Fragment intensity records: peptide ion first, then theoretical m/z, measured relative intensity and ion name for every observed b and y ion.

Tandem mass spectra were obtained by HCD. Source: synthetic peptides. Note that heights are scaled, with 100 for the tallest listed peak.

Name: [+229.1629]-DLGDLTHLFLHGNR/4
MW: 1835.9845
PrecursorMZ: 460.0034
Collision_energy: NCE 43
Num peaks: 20
175.119 21 y(1)
242.125 19 y(4)(2+)
289.162 4 y(2)
298.667 3 y(5)(2+)
331.851 3 y(8)(3+)
345.197 59 b(1)
346.183 57 y(3)
372.201 2 y(6)(2+)
428.743 2 y(7)(2+)
458.281 21 b(2)
483.242 34 y(4)
491.264 7 b(7)(2+)
497.272 1 y(8)(2+)
515.303 27 b(3)
547.806 1 b(8)(2+)
596.326 14 y(5)
630.330 100 b(4)
743.414 37 b(5)
844.461 17 b(6)
856.479 17 y(7)

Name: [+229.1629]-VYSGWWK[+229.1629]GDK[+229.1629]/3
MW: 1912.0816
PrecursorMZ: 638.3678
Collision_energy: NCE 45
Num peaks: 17
329.239 75 b(1)
376.276 100 y(1)
453.295 5 y(4)(2+)
491.303 12 y(2)
492.302 39 b(2)
546.334 9 y(5)(2+)
548.324 61 y(3)
579.334 28 b(3)
636.355 50 b(4)
667.885 6 y(7)(2+)
711.401 7 y(8)(2+)
769.414 4 b(9)(2+)
792.932 4 y(9)(2+)
822.435 29 b(5)
905.582 8 y(4)
1008.514 10 b(6)
1091.661 6 y(5)

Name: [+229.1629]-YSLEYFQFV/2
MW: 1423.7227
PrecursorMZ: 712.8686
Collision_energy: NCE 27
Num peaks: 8
118.086 6 y(1)
265.155 49 y(2)
393.213 4 y(3)
593.350 5 b(3)
722.392 47 b(4)
885.456 100 b(5)
1032.524 39 b(6)
1160.583 62 b(7)

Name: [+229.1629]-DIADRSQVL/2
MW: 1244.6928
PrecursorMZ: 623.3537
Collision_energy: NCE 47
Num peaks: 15
132.102 13 y(1)
231.170 12 y(2)
345.197 100 b(1)
400.727 20 b(5)(2+)
444.243 5 b(6)(2+)
458.281 52 b(2)
508.272 6 b(7)(2+)
529.318 50 b(3)
557.806 1 b(8)(2+)
602.362 29 y(5)
644.345 61 b(4)
717.389 3 y(6)
788.426 20 y(7)
887.478 5 b(6)
901.510 24 y(8)

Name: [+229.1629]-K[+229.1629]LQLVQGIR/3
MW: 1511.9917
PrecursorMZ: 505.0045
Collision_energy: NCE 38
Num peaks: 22
175.119 83 y(1)
288.203 3 y(2)
294.218 33 b(1)(2+)
345.224 11 y(3)
350.760 24 b(2)(2+)
414.789 100 b(3)(2+)
471.331 86 b(4)(2+)
473.283 17 y(4)
520.865 61 b(5)(2+)
572.352 22 y(5)
584.895 40 b(6)(2+)
587.428 6 b(1)
613.405 60 b(7)(2+)
669.947 17 b(8)(2+)
685.436 23 y(6)
700.512 2 b(2)
813.494 13 y(7)
828.571 4 b(3)
926.578 16 y(8)
941.655 3 b(4)
1040.723 3 b(5)
1225.803 1 b(7)

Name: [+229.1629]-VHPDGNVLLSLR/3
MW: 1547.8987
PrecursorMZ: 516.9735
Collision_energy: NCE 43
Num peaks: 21
175.119 30 y(1)
233.652 7 b(2)(2+)
282.179 2 b(3)(2+)
288.203 6 y(2)
329.239 96 b(1)
339.692 30 b(4)(2+)
368.203 18 b(5)(2+)
375.235 17 y(3)
425.224 29 b(6)(2+)
466.298 100 b(2)
474.759 5 b(7)(2+)
488.319 34 y(4)
601.403 39 y(5)
678.377 4 b(4)
700.472 9 y(6)
735.399 3 b(5)
814.515 4 y(7)
849.442 7 b(6)
871.536 15 y(8)
986.563 10 y(9)
1083.616 2 y(10)

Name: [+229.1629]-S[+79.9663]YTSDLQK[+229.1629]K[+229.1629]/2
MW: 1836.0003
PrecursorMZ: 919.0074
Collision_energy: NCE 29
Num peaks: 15
376.276 48 y(1)
397.169 40 b(1)
487.842 49 y(4)(2+)
545.355 7 y(5)(2+)
588.871 8 y(6)(2+)
639.395 16 y(7)(2+)
720.927 43 y(8)(2+)
731.373 19 b(8)(2+)
733.534 32 y(2)
863.339 44 b(5)
974.676 100 y(4)
1089.703 15 y(5)
1176.735 22 y(6)
1277.783 19 y(7)
1440.846 24 y(8)

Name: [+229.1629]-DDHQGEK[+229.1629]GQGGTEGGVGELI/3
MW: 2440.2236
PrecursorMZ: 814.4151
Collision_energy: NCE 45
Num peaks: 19
132.102 11 y(1)
245.186 16 y(2)
299.145 6 b(3)(2+)
345.197 37 b(1)
363.174 16 b(4)(2+)
391.685 7 b(5)(2+)
456.206 4 b(6)(2+)
460.224 100 b(2)
597.283 41 b(3)
634.835 9 b(7)(2+)
663.346 6 b(8)(2+)
725.342 13 b(4)
727.375 8 b(9)(2+)
755.886 3 b(10)(2+)
782.363 6 b(5)
784.397 6 b(11)(2+)
911.406 9 b(6)
927.953 4 b(14)(2+)
956.464 5 b(15)(2+)

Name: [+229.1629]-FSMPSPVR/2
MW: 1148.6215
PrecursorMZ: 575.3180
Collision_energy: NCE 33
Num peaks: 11
175.119 100 y(1)
371.240 10 y(3)
377.239 30 b(1)
464.271 31 b(2)
555.325 36 y(5)
595.311 82 b(3)
686.365 12 y(6)
692.364 5 b(4)
773.397 55 y(7)
779.396 95 b(5)
975.517 46 b(7)

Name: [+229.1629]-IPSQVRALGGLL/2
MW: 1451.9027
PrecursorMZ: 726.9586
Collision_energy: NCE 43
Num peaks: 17
132.102 3 y(1)
245.186 5 y(2)
343.254 80 b(1)
440.307 1 b(2)
455.787 8 b(6)(2+)
527.339 4 b(3)
547.848 1 b(8)(2+)
576.359 1 b(9)(2+)
604.869 3 b(10)(2+)
655.398 20 b(4)
661.411 2 b(11)(2+)
699.451 5 y(7)
754.466 5 b(5)
798.520 4 y(8)
926.578 4 y(9)
1013.610 8 y(10)
1110.663 100 y(11)

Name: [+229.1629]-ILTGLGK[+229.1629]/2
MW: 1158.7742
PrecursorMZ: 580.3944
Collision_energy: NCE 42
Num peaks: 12
343.254 100 b(1)
376.276 93 y(1)
433.297 54 y(2)
456.338 47 b(2)
546.381 17 y(3)
557.386 24 b(3)
603.403 49 y(4)
614.407 31 b(4)
704.450 56 y(5)
727.492 16 b(5)
784.513 9 b(6)
817.534 61 y(6)

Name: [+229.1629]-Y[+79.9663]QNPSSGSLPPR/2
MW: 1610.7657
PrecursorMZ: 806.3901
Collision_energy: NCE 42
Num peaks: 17
175.119 54 y(1)
272.172 19 y(2)
369.224 100 y(3)
473.200 50 b(1)
482.309 13 y(4)
569.341 6 y(5)
601.258 27 b(2)
626.362 12 y(6)
713.394 9 y(7)
715.301 81 b(3)
800.426 6 y(8)
897.479 49 y(9)
899.386 6 b(5)
1011.522 11 y(10)
1130.472 7 b(8)
1139.580 15 y(11)
1243.556 6 b(9)

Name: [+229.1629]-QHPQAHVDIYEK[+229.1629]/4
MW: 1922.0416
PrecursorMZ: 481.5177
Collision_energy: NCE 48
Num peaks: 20
248.147 8 b(2)(2+)
296.674 5 b(3)(2+)
310.170 4 b(6)(3+)
358.229 99 b(1)
360.703 75 b(4)(2+)
376.276 86 y(1)
381.535 6 b(8)(3+)
396.222 41 b(5)(2+)
464.751 21 b(6)(2+)
495.288 100 b(2)
505.318 59 y(2)
514.285 2 b(7)(2+)
571.799 12 b(8)(2+)
592.340 3 b(3)
668.382 19 y(3)
720.399 21 b(4)
774.394 2 b(11)(2+)
781.466 2 y(4)
791.436 22 b(5)
896.493 1 y(5)